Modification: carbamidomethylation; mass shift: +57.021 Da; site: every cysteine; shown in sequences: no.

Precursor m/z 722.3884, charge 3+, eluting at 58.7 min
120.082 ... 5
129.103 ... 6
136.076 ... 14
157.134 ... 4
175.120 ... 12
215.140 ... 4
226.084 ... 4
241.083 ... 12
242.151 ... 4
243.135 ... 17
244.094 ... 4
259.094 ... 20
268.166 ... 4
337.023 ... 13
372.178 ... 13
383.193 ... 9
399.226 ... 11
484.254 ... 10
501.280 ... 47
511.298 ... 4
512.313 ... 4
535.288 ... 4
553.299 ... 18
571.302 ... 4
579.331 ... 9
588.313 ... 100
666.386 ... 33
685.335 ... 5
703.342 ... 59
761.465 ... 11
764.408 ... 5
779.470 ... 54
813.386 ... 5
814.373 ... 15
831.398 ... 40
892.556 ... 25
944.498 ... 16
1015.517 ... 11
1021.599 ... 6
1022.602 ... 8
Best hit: [Acetyl]-PAVDKLLLEEALQDSPQTR (60%) / PAVDK[Acetyl]LLLEEALQDSPQTR (40%)
Localization is not certain.
From protein: DCC-interacting protein 13-beta (APPL2, Q8NEU8)
Residues: 2-20
Species: Homo sapiens
Measured neutral mass: 2164.143 Da
Fragment annotation, taking the likeliest candidate: 175.12 = y1 +R; 501.28 = y4 +PQT; 588.31 = y5 +S; 703.34 = y6 +D; 831.40 = y7 +Q; 1015.52 = y9 +AL; 553.30 = b5; 666.39 = b6 +L; 779.47 = b7 +L; 892.56 = b8 +L; 1021.60 = b9 +E; 511.30 = b9²⁺; 484.25 = y4-NH3; 685.34 = y6-H2O; 813.39 = y7-H2O; 814.37 = y7-NH3; 535.29 = b5-H2O; 761.47 = b7-H2O; 215.14 = int(LE-CO); 241.08 = int(EE-H2O); 242.15 = int(LQ); 243.14 = int(LE); 244.09 = int(QD); 259.09 = int(EE); 372.18 = int(LEE)

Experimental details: Organism: Homo sapiens. Digestion of the proteins employed trypsin. The technique used to fragment the peptides was HCD.